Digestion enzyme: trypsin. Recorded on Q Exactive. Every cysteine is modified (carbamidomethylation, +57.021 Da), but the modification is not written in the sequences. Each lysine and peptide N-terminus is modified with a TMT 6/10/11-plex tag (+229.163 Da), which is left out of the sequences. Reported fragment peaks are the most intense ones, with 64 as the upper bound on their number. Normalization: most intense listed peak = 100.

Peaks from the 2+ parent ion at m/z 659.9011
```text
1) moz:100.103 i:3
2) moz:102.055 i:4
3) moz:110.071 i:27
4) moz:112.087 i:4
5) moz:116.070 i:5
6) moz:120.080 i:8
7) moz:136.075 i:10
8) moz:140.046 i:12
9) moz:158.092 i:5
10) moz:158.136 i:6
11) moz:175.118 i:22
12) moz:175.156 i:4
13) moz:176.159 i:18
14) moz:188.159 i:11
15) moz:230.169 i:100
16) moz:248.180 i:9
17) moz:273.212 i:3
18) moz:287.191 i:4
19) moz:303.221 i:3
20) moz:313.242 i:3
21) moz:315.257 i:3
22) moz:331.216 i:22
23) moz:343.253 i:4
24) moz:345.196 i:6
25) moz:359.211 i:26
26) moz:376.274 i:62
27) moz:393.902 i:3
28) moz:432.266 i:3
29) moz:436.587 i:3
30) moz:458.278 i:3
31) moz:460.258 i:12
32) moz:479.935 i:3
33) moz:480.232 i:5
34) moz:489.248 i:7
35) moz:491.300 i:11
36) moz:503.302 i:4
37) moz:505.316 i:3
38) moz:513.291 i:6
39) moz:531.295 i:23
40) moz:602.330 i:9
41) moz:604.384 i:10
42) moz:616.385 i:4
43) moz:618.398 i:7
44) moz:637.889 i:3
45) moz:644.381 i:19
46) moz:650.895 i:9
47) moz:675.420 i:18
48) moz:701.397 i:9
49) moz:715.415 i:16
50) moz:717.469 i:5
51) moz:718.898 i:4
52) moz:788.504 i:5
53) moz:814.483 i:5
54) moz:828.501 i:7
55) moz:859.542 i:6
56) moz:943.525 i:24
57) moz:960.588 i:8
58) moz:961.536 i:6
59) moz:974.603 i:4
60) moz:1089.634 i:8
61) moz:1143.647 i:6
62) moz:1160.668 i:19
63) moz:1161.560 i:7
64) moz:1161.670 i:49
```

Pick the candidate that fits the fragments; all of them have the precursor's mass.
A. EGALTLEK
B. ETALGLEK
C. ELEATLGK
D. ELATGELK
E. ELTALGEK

B, i.e. ETALGLEK.

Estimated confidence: 0.99
Ion assignments: immonium E (102.055), intact tag (230.169), a1 (331.216), b1 (359.211), y1 (376.274), a2 (432.266), b2 (460.258), a3 (503.302), y2 (505.316), b3 (531.295), a4 (616.385), y3 (618.398), b4 (644.381), parent-H2O^2 (650.895), y4 (675.420), b5 (701.397), y5 (788.504), b6 (814.483), y6 (859.542), b7 (943.525), y7 (960.588)